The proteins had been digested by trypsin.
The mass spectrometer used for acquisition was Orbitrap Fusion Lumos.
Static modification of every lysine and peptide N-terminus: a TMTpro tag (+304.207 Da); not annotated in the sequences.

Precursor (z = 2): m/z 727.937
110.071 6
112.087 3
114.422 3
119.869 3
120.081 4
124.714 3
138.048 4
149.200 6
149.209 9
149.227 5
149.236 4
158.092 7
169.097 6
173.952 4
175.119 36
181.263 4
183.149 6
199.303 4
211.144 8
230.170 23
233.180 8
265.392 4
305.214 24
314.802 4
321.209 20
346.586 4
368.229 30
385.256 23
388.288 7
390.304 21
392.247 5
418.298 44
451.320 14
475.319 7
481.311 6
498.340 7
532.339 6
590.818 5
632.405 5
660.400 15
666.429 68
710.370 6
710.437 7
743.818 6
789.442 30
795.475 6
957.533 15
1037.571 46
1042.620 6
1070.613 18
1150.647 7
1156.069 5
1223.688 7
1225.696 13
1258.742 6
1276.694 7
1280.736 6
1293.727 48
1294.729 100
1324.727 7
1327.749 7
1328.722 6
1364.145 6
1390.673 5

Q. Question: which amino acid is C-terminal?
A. That is arginine (R).

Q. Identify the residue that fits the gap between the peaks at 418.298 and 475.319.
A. They sit 57.021 apart, and that matches glycine (G) (residue mass 57.021).

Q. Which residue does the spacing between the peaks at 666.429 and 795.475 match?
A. Difference 129.046, in line with glutamate (E) (residue mass 129.043).

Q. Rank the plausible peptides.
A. IGGQEPALPLR
Certainty: confident
Lower-ranked matches: nothing close

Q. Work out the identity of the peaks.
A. imm. R-NH3 at 112.09; y1-NH3 at 158.09; int. PA at 169.10; y1 at 175.12; int. LP-CO at 183.15; int. LP at 211.14; intact tag at 305.21; y3-NH3 at 368.23; y3 at 385.26; a1 at 390.30; b1 at 418.30; b2 at 475.32; y4-NH3 at 481.31; y4 at 498.34; b3 at 532.34; a4 at 632.41; b4 at 660.40; y6 at 666.43; b5 at 789.44; y7 at 795.48; b7 at 957.53; y10 at 1037.57; a8 at 1042.62; b8 at 1070.61; b9-NH3 at 1150.65

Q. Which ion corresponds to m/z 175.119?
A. m/z 175.119 = y1; the last residue (R), charge 1+.

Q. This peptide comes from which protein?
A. 2-oxoglutarate dehydrogenase complex component E1 (Ogdh, Q60597), residues 194 to 204.

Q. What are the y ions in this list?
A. y1, y3, y4, y6, y7 and y10.

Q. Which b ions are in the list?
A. b1, b2, b3, b4, b5, b7 and b8.